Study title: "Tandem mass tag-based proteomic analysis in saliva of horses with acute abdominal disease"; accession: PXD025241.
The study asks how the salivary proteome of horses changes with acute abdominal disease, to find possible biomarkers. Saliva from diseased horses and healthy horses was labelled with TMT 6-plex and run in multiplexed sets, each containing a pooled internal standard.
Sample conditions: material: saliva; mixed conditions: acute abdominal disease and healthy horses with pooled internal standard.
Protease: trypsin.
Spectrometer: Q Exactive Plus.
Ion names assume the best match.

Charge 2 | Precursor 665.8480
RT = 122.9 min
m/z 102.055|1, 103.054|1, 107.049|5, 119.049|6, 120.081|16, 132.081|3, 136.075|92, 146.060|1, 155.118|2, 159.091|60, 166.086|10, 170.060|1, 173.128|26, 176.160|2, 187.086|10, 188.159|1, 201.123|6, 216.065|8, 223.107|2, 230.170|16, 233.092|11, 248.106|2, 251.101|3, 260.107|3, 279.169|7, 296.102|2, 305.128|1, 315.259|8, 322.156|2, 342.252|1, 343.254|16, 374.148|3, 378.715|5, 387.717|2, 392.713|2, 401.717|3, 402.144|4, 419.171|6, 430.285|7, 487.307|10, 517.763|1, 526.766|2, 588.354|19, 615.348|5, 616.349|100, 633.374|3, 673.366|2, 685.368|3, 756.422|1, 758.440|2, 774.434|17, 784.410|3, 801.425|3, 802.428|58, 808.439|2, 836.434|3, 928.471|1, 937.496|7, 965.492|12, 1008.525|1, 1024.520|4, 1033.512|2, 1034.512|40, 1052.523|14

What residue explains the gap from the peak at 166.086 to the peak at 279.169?
It works out to 113.083, which fits leucine or isoleucine (L/I) (residue mass 113.084).

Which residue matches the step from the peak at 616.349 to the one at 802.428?
With a residue mass of 186.079, tryptophan (W) matches the gap of 186.079.

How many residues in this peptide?
The peptide is 9 residues long.

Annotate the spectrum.
102.06 [imm. E], 120.08 [imm. F], 136.08 [imm. Y], 159.09 [imm. W], 166.09 [y1], 173.13 [SI-CO internal], 201.12 [SI internal], 223.11 [YS-CO internal], 230.17 [whole tag], 233.09 [YS-H2O internal], 251.10 [YS internal], 279.17 [y2], 315.26 [a1], 343.25 [b1], 430.29 [b2], 487.31 [b3], 588.35 [a4], 616.35 [b4], 774.43 [a5], 784.41 [b5-H2O], 802.43 [b5], 937.50 [a6], 965.49 [b6], 1034.51 [b7-H2O], 1052.52 [b7]

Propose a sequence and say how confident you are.
[TMT6plex]-ISGEWYSIF 99%